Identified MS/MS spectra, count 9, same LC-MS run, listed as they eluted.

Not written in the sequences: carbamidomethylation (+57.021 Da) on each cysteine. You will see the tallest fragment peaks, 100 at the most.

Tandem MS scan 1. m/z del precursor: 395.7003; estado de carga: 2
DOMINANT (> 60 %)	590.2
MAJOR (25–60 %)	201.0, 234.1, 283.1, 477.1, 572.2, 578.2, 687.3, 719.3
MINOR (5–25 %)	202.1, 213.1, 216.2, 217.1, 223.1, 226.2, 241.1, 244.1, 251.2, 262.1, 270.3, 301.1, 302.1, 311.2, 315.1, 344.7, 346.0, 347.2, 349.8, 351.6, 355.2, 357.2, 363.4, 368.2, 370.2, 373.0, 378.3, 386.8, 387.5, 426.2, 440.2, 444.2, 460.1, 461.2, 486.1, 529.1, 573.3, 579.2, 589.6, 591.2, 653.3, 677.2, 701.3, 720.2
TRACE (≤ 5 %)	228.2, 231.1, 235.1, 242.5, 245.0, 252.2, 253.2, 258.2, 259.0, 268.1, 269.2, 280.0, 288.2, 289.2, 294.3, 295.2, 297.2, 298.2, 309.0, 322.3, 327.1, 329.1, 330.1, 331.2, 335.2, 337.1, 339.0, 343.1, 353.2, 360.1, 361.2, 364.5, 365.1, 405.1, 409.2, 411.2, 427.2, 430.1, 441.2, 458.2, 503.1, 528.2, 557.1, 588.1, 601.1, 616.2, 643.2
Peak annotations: 234.1 is y2 +SK | 347.2 is y3 +I | 461.2 is y4 +N | 590.2 is y5 +E | 719.3 is y6 +E | 201.0 is b2 +AE | 444.2 is b4 +EN | 557.1 is b5 +I | 701.3 is y6-18 | 302.1 is a3 | 386.8 is p-18^2 | 591.2 is y5+i | 720.2 is y6+i
Call: AEENISK
How sure: 95%
Modifications: none
Intensity explained: 33%
Bonds covered: 5 of 6
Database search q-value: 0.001

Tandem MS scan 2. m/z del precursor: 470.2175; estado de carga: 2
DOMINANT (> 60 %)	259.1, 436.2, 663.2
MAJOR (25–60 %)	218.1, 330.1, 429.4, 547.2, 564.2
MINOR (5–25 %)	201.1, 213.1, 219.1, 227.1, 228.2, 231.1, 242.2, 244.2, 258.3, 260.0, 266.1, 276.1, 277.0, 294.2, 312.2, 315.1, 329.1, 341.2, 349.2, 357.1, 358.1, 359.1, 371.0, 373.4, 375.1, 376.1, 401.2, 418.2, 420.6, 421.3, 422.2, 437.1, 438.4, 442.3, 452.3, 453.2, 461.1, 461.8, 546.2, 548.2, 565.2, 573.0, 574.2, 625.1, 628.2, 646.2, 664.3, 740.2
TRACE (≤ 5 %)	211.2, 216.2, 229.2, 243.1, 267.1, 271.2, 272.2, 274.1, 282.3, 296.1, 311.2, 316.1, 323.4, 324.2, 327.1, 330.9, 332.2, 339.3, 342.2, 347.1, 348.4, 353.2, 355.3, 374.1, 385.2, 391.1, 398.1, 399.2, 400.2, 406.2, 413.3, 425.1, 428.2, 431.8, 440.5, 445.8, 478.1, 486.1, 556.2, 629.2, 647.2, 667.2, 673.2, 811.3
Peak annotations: 218.1 is y2 +AK | 349.2 is y3 +M | 436.2 is y4 +S | 564.2 is y5 +Q | 663.2 is y6 +V | 277.0 is b2 +EM(+15.99) | 201.1 is y2-17 | 418.2 is y4-18 | 546.2 is y5-18 | 547.2 is y5-17 | 259.1 is b2-18 | 358.1 is b3-18 | 461.1 is p-18^2 | 359.1 is b3-18+i | 437.1 is y4+i | 548.2 is y5-17+i | 565.2 is y5+i | 664.3 is y6+i
Call: EM(+15.99)VQSMAK
How sure: 99%
Modifications: oxidation on M2
Intensity explained: 50%
Bonds covered: 5 of 7
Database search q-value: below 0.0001

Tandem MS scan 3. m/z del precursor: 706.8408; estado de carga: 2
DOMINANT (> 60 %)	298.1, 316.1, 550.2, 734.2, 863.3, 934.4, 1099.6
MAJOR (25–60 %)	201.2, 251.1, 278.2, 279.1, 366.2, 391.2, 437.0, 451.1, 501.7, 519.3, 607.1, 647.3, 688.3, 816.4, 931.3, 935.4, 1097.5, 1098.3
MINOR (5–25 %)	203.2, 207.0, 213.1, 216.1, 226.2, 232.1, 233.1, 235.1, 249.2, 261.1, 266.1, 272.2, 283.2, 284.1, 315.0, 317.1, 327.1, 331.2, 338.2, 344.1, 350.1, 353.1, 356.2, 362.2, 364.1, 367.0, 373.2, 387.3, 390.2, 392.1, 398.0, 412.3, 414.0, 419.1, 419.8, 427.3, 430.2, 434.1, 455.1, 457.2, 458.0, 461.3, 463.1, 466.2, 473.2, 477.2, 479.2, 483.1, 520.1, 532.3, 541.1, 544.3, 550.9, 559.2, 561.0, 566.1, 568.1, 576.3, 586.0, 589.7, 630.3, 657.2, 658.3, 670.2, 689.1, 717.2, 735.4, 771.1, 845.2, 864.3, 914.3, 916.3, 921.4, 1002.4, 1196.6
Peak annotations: 278.2 is y2 +MK | 391.2 is y3 +L | 519.3 is y4 +Q | 647.3 is y5 +Q | 734.2 is y6 +S | 863.3 is y7 +E | 934.4 is y8 +A | 1097.5 is y9 +Y | 607.1 is y10^2 +D | 201.2 is b2 +LS | 316.1 is b3 +D | 479.2 is b4 +Y | 550.2 is b5 +A | 261.1 is y2-17 | 373.2 is y3-18 | 630.3 is y5-17 | 298.1 is b3-18 | 520.1 is y4+i | 864.3 is y7+i | 935.4 is y8+i | 1098.3 is y9+i
Call: LSDYAESQQLMK
How sure: 99%
Modifications: none
Intensity explained: 41%
Bonds covered: 9 of 11
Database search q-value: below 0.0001

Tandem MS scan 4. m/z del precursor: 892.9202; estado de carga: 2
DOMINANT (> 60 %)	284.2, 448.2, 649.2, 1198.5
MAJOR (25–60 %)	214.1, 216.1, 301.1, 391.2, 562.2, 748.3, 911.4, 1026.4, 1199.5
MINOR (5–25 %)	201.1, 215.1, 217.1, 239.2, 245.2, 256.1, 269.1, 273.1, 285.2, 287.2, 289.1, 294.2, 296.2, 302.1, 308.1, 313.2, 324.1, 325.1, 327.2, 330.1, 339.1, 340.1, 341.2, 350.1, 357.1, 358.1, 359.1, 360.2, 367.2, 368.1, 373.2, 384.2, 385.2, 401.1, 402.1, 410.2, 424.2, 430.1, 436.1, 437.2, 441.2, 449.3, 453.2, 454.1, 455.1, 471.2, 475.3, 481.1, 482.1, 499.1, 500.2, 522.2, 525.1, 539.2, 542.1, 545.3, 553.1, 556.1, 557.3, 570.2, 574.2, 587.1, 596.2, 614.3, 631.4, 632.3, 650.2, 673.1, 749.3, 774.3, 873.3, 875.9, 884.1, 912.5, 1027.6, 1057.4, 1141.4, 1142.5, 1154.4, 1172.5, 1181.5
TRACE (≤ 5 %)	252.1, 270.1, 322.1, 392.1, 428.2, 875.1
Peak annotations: 289.1 is y2 +NR | 360.2 is y3 +A | 475.3 is y4 +D | 574.2 is y5 +V | 673.1 is y6 +V | 774.3 is y7 +T | 873.3 is y8 +V | 308.1 is b2 +FC | 436.1 is b3 +Q | 557.3 is y5-17 | 748.3 is b6-17 | 749.3 is b6-17+i
Call: FCQLDTM(+15.99)VTVVDANR
How sure: 90%
Modifications: oxidation on M7
Intensity explained: 11%
Bonds covered: 9 of 14
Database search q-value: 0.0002

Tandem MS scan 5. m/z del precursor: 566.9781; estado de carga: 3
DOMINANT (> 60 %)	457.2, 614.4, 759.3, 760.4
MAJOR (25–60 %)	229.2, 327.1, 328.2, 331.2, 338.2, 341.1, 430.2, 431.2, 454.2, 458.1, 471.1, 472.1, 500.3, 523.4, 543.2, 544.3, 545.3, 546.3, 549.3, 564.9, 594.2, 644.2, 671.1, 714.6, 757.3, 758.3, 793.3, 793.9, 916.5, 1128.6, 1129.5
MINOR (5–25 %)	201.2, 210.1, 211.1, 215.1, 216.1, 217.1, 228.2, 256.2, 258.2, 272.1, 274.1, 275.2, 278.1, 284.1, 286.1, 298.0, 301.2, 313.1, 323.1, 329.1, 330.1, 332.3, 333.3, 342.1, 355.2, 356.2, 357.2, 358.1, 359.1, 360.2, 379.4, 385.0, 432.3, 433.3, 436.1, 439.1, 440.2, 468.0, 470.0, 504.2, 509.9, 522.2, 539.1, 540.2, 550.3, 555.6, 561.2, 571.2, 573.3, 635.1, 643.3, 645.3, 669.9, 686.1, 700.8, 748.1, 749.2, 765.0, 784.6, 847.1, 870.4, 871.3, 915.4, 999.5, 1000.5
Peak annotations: 457.2 is y4 | 594.2 is y5 +H | 757.3 is y6 +Y | 870.4 is y7 +I | 999.5 is y8 +E | 500.3 is y8^2 | 1128.6 is y9 +E | 564.9 is y9^2 | 614.4 is y10^2 +V | 671.1 is y11^2 +I | 714.6 is y12^2 +S | 765.0 is y13^2 +T | 793.9 is y14^2 +G | 272.1 is b3 +IGT | 571.2 is b6 +SIV | 341.1 is b4-18 | 454.2 is b5-18 | 544.3 is b10-18^2 | 561.2 is p-18^3 | 458.1 is y4+i | 871.3 is y7+i | 1000.5 is y8+i | 1129.5 is y9+i
Call: IGTSIVEEIYHPGKR
How sure: 99%
Modifications: none
Intensity explained: 33%
Bonds covered: 11 of 14
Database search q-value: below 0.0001

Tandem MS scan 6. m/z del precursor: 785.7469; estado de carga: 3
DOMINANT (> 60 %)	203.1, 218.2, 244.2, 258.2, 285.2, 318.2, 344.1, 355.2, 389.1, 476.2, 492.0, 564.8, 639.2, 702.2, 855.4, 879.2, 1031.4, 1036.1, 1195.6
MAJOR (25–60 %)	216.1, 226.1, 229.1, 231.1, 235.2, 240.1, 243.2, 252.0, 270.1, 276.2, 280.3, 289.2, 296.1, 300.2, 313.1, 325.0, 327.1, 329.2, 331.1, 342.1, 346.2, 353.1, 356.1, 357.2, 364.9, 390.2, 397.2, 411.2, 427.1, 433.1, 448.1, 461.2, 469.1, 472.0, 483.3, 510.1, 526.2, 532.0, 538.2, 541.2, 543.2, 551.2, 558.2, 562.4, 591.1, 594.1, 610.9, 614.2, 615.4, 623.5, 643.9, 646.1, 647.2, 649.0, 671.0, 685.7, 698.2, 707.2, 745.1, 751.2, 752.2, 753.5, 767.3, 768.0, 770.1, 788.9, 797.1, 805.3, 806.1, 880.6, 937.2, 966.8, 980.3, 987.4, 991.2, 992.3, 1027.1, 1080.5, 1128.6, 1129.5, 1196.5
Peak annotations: 461.2 is y4 | 558.2 is y5 +P | 702.2 is y7 +GS | 1031.4 is y10 +TLD | 770.1 is b14^2 | 1027.1 is b20^2 | 564.8 is y11^2 or b10^2 | 614.2 is y12^2 or b11^2 | 1128.6 is y11 or b10
Call: KGSTITYEFTVPTLDGSPSAKR
How sure: 99%
Modifications: none
Intensity explained: 10%
Bonds covered: 6 of 21
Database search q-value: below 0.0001

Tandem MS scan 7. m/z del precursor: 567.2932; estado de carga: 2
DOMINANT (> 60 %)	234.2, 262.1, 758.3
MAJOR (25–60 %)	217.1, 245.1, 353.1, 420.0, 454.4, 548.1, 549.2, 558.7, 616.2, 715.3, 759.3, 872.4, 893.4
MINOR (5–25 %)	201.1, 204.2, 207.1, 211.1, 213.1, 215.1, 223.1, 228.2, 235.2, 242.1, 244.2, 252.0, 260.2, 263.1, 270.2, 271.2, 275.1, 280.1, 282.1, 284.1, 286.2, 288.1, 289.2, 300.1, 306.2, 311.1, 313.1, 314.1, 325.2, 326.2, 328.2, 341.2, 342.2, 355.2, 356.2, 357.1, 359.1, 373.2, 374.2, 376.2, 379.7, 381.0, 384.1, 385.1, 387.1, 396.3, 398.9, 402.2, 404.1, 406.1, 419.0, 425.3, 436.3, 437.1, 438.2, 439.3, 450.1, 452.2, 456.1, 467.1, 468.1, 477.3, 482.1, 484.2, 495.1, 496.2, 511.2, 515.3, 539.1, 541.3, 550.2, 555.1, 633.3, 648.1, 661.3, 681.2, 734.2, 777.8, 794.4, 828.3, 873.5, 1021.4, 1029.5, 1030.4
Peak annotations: 204.2 is y2 +GK | 275.1 is y3 +A | 406.1 is y4 +M | 477.3 is y5 +A | 548.1 is y6 +A | 661.3 is y7 +I | 758.3 is y8 +P | 872.4 is y9 +N | 262.1 is b2 +NF | 376.2 is b3 +N | 244.2 is b2-18 | 245.1 is b2-17 | 359.1 is b3-17 | 456.1 is b4-17 | 234.2 is a2 | 759.3 is y8+i | 873.5 is y9+i
Call: NFNPIAAMAGK
How sure: 95%
Modifications: none
Intensity explained: 33%
Bonds covered: 8 of 10
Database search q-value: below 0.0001

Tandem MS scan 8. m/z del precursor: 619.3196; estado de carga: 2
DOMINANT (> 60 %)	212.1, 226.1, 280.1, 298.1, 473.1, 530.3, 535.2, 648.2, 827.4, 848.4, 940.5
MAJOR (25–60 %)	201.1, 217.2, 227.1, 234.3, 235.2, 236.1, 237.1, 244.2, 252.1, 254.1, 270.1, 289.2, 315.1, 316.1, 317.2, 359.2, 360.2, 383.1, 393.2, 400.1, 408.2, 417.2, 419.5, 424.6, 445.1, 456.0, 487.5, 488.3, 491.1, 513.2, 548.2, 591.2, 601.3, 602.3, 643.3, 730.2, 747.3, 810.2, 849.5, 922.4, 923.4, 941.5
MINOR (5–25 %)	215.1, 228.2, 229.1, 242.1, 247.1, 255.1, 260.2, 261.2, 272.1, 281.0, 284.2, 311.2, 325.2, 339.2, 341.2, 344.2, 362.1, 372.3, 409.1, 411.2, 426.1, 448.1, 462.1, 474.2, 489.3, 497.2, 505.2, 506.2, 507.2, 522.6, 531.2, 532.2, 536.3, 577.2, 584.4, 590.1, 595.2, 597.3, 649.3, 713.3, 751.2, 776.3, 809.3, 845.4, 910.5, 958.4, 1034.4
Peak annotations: 234.3 is y2 +SK | 448.1 is y4 +TL | 535.2 is y5 +S | 648.2 is y6 +I | 747.3 is y7 +V | 362.1 is b3 +(-17.03)-QYS | 491.1 is b4 +E | 590.1 is b5 +V | 344.2 is b3-18 | 247.1 is a2 | 536.3 is y5+i | 649.3 is y6+i
Call: (-17.03)-QYSEVISTLSK
How sure: 90%
Modifications: cyclisation to pyroglutamate on the N-terminus
Intensity explained: 14%
Bonds covered: 6 of 10
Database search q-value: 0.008

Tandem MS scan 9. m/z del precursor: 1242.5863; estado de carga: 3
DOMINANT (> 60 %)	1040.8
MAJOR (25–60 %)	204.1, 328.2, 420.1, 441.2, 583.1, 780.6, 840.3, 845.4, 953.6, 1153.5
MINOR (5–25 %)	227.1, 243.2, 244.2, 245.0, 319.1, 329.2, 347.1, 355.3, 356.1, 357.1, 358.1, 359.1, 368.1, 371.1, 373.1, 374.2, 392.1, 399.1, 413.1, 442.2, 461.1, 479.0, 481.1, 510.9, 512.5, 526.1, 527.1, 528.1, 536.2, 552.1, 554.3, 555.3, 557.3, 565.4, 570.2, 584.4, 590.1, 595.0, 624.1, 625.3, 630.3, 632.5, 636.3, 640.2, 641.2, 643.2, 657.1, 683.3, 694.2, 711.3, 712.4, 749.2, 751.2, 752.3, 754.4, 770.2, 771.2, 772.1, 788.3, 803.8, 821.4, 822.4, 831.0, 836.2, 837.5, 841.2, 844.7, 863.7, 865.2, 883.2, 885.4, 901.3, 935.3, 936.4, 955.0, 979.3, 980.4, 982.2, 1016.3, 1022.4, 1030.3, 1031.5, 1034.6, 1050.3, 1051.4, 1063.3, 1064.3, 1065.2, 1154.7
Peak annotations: 204.1 is y2 +GK | 319.1 is y3 +D | 420.1 is y4 +T | 583.1 is y5 +Y | 711.3 is y6 +Q | 840.3 is y7 +E | 953.6 is y8 +I | 1153.5 is y10 +LS | 636.3 is b6 | 780.6 is b14^2 | 901.3 is b16^2 +EL | 694.2 is y6-17 | 347.1 is y6-18^2 | 935.3 is y8-18 | 936.4 is y8-17 | 712.4 is y6+i | 841.2 is y7+i | 1154.7 is y10+i
Call: NGLTLHLDDACSFDELLDGLQNMLSIEQYTDGK
How sure: 99%
Modifications: only the fixed ones
Intensity explained: 30%
Bonds covered: 11 of 32
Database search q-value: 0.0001

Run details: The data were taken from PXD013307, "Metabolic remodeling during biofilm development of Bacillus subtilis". The sample was sourced from Bacillus subtilis subsp. subtilis NCIB 3610 = ATCC 6051 = DSM 10. Conditions of this sample: strain: NCIB 3610; material: pellicle biofilm cells; time: 28 h. Peptides were generated by digestion with trypsin. The spectra were recorded with HCD fragmentation. Fragment m/z values are accurate only to about 0.5.